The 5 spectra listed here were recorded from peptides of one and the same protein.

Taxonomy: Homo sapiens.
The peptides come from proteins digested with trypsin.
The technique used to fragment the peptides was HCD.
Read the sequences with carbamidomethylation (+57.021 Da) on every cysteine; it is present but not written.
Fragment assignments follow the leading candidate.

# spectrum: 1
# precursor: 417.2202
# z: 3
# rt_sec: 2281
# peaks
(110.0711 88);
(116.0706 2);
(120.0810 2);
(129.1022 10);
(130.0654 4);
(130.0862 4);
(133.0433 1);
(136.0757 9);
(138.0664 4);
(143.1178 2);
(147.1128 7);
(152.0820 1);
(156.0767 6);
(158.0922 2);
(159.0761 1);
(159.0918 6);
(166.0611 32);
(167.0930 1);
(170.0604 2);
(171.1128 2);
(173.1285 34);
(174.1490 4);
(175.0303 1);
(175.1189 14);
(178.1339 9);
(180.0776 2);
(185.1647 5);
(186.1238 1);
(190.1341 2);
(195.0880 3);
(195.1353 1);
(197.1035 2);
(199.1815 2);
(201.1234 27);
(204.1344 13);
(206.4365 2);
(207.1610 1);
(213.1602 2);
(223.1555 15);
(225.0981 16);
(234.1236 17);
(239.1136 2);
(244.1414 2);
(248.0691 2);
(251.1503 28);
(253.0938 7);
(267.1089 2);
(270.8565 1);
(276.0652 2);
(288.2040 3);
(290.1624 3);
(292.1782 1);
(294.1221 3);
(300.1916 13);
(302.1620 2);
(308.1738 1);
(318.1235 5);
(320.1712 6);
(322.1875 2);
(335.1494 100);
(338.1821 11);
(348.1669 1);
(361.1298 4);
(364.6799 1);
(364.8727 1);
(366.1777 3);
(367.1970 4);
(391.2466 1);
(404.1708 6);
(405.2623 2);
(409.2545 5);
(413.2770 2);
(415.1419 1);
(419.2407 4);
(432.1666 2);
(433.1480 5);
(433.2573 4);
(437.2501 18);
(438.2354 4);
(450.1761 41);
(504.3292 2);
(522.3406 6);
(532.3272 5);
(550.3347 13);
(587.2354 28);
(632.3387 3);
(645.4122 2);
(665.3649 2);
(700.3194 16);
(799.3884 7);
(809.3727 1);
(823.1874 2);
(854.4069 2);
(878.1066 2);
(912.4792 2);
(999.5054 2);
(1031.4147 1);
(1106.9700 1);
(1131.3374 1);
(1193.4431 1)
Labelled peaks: 175.1189 is y_1 +R | 335.1494 is y_2 +C | 450.1761 is y_3 +N[Deamidated] | 587.2354 is y_4 +H | 294.1221 is y_4^2 | 700.3194 is y_5 +L | 799.3884 is y_6 +V | 912.4792 is y_7 +L | 999.5054 is y_8 +S | 251.1503 is b_2 +IH | 338.1821 is b_3 +S | 550.3347 is b_5 +LV | 158.0922 is y_1-NH3 | 318.1235 is y_2-NH3 | 432.1666 is y_3-H2O | 433.1480 is y_3-NH3 | 320.1712 is b_3-H2O | 433.2573 is b_4-H2O | 532.3272 is b_5-H2O | 645.4122 is b_6-H2O | 223.1555 is a_2 | 522.3406 is a_5 | 173.1285 is SL-CO internal | 185.1647 is LV-CO internal | 197.1035 is HS-CO internal | 201.1234 is SL internal | 213.1602 is LV internal | 225.0981 is HS internal | 248.0691 is N[Deamidated]C-CO internal | 253.0938 is HN[Deamidated] internal | 276.0652 is N[Deamidated]C internal | 300.1916 is SLV internal | 366.1777 is LHN[Deamidated] internal | 413.2770 is SLVL internal | 437.2501 is HSLV internal | 110.0711 is H immonium | 133.0433 is C(cam) immonium
Peptide: IHSLVLHN[Deamidated]CR
How sure: very high, 99%

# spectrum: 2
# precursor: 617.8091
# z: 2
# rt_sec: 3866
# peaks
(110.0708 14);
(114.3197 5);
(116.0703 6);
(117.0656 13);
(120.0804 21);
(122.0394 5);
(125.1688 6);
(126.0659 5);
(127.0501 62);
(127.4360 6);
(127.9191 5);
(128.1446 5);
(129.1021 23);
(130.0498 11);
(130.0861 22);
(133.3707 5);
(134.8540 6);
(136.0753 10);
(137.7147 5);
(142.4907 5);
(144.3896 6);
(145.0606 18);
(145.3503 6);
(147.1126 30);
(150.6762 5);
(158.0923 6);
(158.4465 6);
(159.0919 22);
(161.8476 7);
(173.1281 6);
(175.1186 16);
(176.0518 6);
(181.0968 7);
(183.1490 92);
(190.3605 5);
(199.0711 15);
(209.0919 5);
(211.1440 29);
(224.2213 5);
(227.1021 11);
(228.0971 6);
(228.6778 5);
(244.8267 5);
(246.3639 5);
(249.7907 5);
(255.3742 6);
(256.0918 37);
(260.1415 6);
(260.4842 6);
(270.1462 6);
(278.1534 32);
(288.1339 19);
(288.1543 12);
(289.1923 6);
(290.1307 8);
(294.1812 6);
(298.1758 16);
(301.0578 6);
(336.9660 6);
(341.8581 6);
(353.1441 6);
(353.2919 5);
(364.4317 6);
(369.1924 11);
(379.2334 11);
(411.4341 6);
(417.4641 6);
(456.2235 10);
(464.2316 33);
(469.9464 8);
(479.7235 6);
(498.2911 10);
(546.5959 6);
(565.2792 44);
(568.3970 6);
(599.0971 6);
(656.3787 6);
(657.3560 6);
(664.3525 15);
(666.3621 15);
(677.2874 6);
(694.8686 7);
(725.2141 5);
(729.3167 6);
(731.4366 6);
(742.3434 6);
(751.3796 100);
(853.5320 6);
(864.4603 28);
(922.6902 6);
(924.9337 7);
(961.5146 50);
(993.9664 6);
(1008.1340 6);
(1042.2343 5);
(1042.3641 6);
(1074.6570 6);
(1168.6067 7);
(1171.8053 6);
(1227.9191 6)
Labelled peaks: 147.1126 is y_1 +K | 278.1534 is y_2 +M | 464.2316 is y_3 +W | 565.2792 is y_4 +T | 664.3525 is y_5 +V | 751.3796 is y_6 +S | 864.4603 is y_7 +I | 961.5146 is y_8 +P | 145.0606 is b_2 +GS | 129.1021 is y_1-H2O | 130.0861 is y_1-NH3 | 260.1415 is y_2-H2O | 127.0501 is b_2-H2O | 256.0918 is b_3-H2O | 353.1441 is b_4-H2O | 117.0656 is a_2 | 183.1490 is PI-CO internal | 209.0919 is EP-H2O internal | 211.1440 is PI internal | 227.1021 is EP internal | 270.1462 is SVT-H2O internal | 288.1339 is TW internal | 288.1543 is SVT internal | 298.1758 is PIS internal | 498.2911 is PISVT internal | 159.0919 is W immonium
Peptide: GSEPISVTWMK
How sure: very high, 99%

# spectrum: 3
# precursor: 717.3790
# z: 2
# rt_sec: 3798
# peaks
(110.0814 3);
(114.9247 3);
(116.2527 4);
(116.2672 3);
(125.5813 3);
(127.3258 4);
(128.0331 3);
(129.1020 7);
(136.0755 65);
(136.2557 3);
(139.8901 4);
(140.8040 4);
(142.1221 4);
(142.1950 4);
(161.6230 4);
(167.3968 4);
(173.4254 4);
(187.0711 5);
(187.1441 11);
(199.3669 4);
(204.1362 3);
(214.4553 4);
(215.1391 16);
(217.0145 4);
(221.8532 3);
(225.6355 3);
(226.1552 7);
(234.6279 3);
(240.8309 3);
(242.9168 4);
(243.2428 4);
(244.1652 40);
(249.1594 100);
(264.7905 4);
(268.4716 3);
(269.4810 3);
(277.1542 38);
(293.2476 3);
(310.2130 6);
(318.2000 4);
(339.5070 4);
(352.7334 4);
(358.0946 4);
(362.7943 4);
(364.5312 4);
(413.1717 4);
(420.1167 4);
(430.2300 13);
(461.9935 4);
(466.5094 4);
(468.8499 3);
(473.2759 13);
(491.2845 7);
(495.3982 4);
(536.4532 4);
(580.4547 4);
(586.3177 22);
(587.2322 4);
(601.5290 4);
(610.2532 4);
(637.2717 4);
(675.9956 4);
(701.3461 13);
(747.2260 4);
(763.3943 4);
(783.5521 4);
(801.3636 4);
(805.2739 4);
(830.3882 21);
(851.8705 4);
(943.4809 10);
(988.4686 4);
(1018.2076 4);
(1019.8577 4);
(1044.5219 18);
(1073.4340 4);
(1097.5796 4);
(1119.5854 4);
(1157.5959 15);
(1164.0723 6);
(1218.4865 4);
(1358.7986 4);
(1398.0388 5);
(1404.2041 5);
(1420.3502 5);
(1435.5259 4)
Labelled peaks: 244.1652 is y_2 +PK | 430.2300 is y_4 +GE | 586.3177 is y_6 +GV | 701.3461 is y_7 +N[Deamidated] | 830.3882 is y_8 +E | 943.4809 is y_9 +I | 1044.5219 is y_10 +T | 1157.5959 is y_11 +L | 277.1542 is b_2 +YI | 491.2845 is b_4 +LT | 129.1020 is y_1-H2O | 226.1552 is y_2-H2O | 473.2759 is b_4-H2O | 249.1594 is a_2 | 187.0711 is GE internal | 187.1441 is LT-CO internal | 215.1391 is LT internal | 136.0755 is Y immonium
Peptide: YILTIEN[Deamidated]GVGEPK
How sure: very high, 99%

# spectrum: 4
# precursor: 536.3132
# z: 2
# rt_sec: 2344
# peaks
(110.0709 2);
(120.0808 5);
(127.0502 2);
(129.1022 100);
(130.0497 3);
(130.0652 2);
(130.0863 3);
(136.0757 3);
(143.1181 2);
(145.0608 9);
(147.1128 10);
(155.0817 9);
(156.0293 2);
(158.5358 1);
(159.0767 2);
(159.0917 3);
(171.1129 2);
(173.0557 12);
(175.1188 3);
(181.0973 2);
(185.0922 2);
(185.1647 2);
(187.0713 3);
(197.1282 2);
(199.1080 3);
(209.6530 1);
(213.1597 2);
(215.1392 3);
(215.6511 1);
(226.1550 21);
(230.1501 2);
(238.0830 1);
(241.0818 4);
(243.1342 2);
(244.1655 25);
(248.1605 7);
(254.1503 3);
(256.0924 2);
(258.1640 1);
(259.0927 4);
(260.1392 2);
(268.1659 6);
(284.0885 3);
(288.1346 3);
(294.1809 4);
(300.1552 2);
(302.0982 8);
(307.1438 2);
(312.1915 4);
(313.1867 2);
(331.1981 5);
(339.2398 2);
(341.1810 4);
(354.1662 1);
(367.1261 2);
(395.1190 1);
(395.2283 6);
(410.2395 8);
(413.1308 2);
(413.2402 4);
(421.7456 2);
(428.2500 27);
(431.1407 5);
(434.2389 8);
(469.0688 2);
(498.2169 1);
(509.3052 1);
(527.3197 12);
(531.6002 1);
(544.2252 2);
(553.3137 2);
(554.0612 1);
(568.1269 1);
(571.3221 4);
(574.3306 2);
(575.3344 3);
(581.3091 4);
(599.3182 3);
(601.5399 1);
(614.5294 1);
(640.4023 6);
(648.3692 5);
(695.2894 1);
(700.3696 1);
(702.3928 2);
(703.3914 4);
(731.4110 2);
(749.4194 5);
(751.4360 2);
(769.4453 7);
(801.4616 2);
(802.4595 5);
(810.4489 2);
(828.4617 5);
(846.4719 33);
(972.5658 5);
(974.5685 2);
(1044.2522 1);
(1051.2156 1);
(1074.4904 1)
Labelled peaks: 147.1128 is y_1 +K | 248.1605 is y_2 +T | 434.2389 is y_3 +W | 648.3692 is y_5 +IT | 749.4194 is y_6 +T | 846.4719 is y_7 +P | 974.5685 is y_8 +K | 226.1550 is b_2 +PK | 129.1022 is y_1-H2O | 130.0863 is y_1-NH3 | 230.1501 is y_2-H2O | 731.4110 is y_6-H2O | 828.4617 is y_7-H2O | 294.1809 is PTI-H2O internal | 312.1915 is PTI internal | 413.2402 is PTIT internal | 599.3182 is PTITW internal | 700.3696 is PTITWT internal | 159.0917 is W immonium
Peptide: PKPTITWTK
How sure: very high, 99%

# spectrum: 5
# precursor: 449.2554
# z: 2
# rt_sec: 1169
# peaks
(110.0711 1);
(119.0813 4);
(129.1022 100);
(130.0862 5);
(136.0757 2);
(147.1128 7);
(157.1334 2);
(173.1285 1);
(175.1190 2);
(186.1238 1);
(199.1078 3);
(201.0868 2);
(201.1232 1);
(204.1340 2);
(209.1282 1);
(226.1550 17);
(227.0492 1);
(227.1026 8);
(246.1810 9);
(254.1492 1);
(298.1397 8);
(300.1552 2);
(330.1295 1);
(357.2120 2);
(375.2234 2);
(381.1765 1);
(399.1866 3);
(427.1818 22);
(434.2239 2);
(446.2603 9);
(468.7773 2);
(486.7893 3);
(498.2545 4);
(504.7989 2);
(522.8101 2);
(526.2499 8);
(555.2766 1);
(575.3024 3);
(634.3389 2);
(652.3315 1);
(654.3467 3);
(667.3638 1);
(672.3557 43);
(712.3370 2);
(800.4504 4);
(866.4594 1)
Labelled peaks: 147.1128 is y_1 +K | 246.1810 is y_2 +V | 375.2234 is y_3 +E | 446.2603 is y_4 +A | 575.3024 is y_5 +E | 672.3557 is y_6 +P | 800.4504 is y_7 +K | 226.1550 is b_2 +PK | 652.3315 is b_6 | 129.1022 is y_1-H2O | 130.0862 is y_1-NH3 | 357.2120 is y_3-H2O | 654.3467 is y_6-H2O | 209.1282 is b_2-NH3 | 298.1397 is PEA internal | 300.1552 is AEV internal | 330.1295 is EAE internal | 427.1818 is PEAE internal | 526.2499 is PEAEV internal
Peptide: PKPEAEVK
How sure: very high, 99%

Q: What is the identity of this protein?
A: Titin (TTN, Q8WZ42).